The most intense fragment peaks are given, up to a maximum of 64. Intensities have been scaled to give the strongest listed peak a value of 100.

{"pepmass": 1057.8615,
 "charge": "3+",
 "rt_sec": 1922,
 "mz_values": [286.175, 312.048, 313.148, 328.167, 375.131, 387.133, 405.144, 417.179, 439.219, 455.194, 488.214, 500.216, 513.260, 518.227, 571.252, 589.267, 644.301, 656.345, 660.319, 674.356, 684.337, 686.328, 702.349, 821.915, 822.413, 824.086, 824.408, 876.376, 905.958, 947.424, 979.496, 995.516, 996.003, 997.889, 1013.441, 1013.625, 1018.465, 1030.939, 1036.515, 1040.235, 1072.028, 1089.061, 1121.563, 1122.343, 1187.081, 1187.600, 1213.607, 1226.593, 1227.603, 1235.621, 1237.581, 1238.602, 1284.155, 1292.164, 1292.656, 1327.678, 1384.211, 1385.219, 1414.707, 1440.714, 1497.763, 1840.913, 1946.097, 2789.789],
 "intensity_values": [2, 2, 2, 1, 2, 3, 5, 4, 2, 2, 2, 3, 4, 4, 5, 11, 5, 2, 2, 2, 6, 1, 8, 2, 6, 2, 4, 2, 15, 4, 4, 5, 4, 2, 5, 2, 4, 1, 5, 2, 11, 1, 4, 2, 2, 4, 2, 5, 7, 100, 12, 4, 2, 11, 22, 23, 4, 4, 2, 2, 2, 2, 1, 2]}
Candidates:
#1 GMDTLALPMVANFPAPPTEEASTAIWRER, probability 90%
Formula: C140H219N37O43S2 | Monoisotopic mass: 3170.5529 Da | Precursor error: +3.1 ppm | Matched intensity: 69% | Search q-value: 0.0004 | Protein match: Soluble lytic murein transglycosylase SdpA (sdpA, A0A0H3C7P1) | Protein positions: 279-307 | Organism: Caulobacter vibrioides
Peaks accounted for: 1235.621: y22 2+ | 1327.678: y24 2+ | 1292.656: y23 2+ isotope | 905.958: y16 2+ | 1292.164: y23 2+ | 1072.028: y19 2+ | 589.267: b6 | 702.349: b7 | 684.337: b7-H2O | 1036.515: y18 2+ | 405.144: b4 | 571.252: b6-H2O | 1226.593: y22-H2O 2+ | 979.496: y17 2+ | 1121.563: y20 2+ | 518.227: b5 | 1384.211: y25 2+ | 500.216: b5-H2O | 387.133: b4-H2O | 821.915: y14 2+ | 674.356: a7 | 286.175: TLA internal | 660.319: PMVANF internal | 1440.714: b14-H2O | 1187.081: y21 2+ | 328.167: PMV internal

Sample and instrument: The sample derives from Caulobacter vibrioides NA1000. Proteolysis: trypsin. Instrument: Q Exactive, HCD.